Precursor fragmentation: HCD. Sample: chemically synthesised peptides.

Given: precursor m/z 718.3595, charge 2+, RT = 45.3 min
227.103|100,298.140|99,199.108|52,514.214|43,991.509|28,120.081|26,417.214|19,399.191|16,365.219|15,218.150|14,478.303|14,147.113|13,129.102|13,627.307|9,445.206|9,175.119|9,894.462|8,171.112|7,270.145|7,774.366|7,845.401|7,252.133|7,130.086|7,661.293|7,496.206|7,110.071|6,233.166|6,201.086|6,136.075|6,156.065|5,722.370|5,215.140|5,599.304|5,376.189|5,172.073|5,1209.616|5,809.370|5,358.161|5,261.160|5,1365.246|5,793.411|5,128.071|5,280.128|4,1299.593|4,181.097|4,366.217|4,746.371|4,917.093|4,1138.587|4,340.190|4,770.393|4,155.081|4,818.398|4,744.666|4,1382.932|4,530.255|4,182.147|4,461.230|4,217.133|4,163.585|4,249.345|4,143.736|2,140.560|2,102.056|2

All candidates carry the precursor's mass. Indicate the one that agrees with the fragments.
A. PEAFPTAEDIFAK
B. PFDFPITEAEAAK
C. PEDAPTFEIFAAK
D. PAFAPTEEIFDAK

A fits best. How many b and y ions match? 13 for A, 3 for B, 4 for C and 3 for D.

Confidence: secure
Assignments: 147.113 [y1] | 218.150 [y2] | 365.219 [y3] | 478.303 [y4] | 722.370 [y6] | 793.411 [y7] | 894.462 [y8] | 991.509 [y9] | 1138.587 [y10] | 1209.616 [y11] | 227.103 [b2] | 298.140 [b3] | 445.206 [b4] | 129.102 [y1-18] | 130.086 [y1-17] | 280.128 [b3-18] | 199.108 [a2] | 270.145 [a3] | 417.214 [a4] | 201.086 [int. EA] | 233.166 [int. IF-28] | 261.160 [int. IF] | 358.161 [int. EDI] | 376.189 [int. DIF] | 399.191 [int. PTAE] | 514.214 [int. PTAED] | 102.056 [Imm-E] | 120.081 [Imm-F]